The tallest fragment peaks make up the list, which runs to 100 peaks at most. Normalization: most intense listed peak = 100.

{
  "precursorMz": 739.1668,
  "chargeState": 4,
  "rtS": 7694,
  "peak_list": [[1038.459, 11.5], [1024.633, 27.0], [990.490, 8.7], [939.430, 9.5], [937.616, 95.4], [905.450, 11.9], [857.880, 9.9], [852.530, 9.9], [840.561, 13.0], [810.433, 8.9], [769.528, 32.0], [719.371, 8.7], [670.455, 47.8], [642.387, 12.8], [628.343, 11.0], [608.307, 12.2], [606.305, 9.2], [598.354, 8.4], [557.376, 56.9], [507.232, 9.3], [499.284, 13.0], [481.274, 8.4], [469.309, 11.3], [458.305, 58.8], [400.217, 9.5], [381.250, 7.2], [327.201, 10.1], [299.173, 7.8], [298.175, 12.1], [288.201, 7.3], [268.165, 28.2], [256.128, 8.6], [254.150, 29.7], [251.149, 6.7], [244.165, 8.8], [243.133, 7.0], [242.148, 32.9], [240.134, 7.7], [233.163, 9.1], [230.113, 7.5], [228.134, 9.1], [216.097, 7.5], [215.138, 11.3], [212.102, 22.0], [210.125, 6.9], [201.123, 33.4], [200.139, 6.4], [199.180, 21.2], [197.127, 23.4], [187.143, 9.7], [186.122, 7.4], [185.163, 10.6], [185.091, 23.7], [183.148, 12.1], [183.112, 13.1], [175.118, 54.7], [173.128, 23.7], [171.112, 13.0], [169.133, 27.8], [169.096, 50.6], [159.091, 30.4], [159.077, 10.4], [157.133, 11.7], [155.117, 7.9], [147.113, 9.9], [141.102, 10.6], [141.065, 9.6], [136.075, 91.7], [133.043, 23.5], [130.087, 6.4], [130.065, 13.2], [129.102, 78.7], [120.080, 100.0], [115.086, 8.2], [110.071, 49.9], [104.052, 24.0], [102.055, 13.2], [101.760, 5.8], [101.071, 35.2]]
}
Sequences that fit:
1. GTIQVVTQGTSLKNAGTC(cam)LSPAVIVGLLR [90%]
PTMs: carbamidomethylation on C18
Formula: C128H225N37O40S
Precursor error: -1.7 ppm
Source protein: D-3-phosphoglycerate dehydrogenase (Phgdh, Q61753)
Protein positions: 352-380
Species: Mus musculus
Precursor neutral mass: 2952.638 Da
Residues the ladder does not order: G1-T2, I3-Q4, T7-L19, G26-L27
Peaks accounted for:
101.07,immonium Q
133.04,immonium C(cam)
141.07,b2-H2O
159.08,b2
175.12,y1
212.10,int AGT-H2O
230.11,int AGT
244.17,a3
254.15,b3-H2O
256.13,int SPA
268.17,int PAV
288.20,y2
298.18,int LSP
327.20,int QVV
381.25,int PAVI
400.22,b4
458.31,y4
469.31,y9^2+
481.27,b5-H2O
499.28,b5
557.38,y5
598.35,b6
670.46,y6
769.53,y7
810.43,b8-NH3
840.56,y8
937.62,y9
1024.63,y10

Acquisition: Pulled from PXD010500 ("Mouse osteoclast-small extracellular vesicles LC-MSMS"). The sample derives from Mus musculus. Proteomic profiling of small extracellular vesicles secreted by maturing osteoclasts differentiated from the mouse RAW264.7 cell line with RANKL and M-CSF. A single run of the vesicle fraction was analyzed to catalogue vesicle proteins. Sample conditions: strain: RAW264.7; material: small extracellular vesicles from maturing osteoclasts; treatment: RANKL 100 ng/mL and M-CSF 10 ng/mL; medium: alpha-MEM with 10% FBS; extract: 100,000 g pellet, tryptic digest. Protein cleavage by trypsin. Mass spectrometer: Q Exactive.